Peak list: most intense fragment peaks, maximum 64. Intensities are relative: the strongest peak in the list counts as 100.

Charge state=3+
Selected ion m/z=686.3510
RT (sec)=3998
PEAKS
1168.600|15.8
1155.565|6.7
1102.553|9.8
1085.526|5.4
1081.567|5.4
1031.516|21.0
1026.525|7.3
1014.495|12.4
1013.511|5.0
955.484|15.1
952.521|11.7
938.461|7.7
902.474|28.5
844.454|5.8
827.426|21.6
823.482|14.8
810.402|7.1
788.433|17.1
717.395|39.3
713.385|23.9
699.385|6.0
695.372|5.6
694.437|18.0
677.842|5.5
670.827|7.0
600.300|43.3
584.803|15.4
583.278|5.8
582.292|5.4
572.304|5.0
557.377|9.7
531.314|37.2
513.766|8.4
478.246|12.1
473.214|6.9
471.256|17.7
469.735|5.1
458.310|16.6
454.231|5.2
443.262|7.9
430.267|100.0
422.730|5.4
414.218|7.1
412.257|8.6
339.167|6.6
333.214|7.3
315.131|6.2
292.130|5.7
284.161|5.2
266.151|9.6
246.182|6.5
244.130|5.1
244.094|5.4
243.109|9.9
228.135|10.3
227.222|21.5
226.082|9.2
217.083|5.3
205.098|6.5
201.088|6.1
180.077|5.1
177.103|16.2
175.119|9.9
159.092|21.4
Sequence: KDNIELNQAENAWTPSVK (99%)
Modified residues: none
Elemental formula: C89H141N25O31
Precursor error: +4.2 ppm
Cleavages seen: 14 of 17
Protein match: Eukaryotic translation initiation factor 4 gamma 1a isoform X1 (eif4g1a, A0A8M3B020)
Residues: 744-761
Observed mass: 2056.031 Da
Residues the ladder does not order: K1-D2, N3-I4, V17-K18
Marked peaks: 430.267 -> y4, 600.300 -> b5, 717.395 -> y6, 531.314 -> y5, 902.474 -> y8, 713.385 -> b6, 827.426 -> b7, 159.092 -> imm W, 1031.516 -> y9, 471.256 -> b4, 788.433 -> y7, 955.484 -> b8, 1014.495 -> y9-NH3, 478.246 -> b8(2+), 228.135 -> int(NI), 243.109 -> int(NQ), 1102.553 -> y10, 266.151 -> int(PSV-H2O), 226.082 -> int(EN-H2O), 412.257 -> y4-H2O, 513.766 -> b9(2+), 443.262 -> a4, 938.461 -> b8-NH3, 1026.525 -> b9, 333.214 -> y3, 414.218 -> b7(2+), 810.402 -> b7-NH3, 670.827 -> b12(2+), 473.214 -> int(NAWT), 1155.565 -> b10, 246.182 -> y2, 315.131 -> int(AEN), 201.088 -> int(AE), 699.385 -> y6-H2O, 583.278 -> b5-NH3, 695.372 -> b6-H2O, 582.292 -> b5-H2O, 1085.526 -> y10-NH3, 244.094 -> int(EN), 454.231 -> b4-NH3, 284.161 -> int(PSV), 244.130 -> b2, 469.735 -> b8-NH3(2+), 1013.511 -> y9-H2O, 572.304 -> a5

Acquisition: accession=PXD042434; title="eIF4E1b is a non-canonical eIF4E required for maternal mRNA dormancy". Sample origin: Danio rerio. Proteolysis was carried out with trypsin. Method used for fragmentation: HCD.